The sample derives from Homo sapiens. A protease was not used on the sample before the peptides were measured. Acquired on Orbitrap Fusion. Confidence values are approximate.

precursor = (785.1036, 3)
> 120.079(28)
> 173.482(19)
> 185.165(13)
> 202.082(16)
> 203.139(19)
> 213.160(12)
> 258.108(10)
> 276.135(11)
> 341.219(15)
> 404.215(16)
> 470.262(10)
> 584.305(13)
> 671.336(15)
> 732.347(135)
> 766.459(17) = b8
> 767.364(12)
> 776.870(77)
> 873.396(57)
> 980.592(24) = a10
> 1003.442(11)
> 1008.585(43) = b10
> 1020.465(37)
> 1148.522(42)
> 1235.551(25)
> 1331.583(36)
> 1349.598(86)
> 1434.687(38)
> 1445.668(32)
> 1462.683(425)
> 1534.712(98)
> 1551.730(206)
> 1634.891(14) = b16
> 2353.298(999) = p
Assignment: RLLPTGAGLEPKSAQDKALLQM[Oxidation]
Confidence in the match: 0.60
Observed mass: 2352.289 Da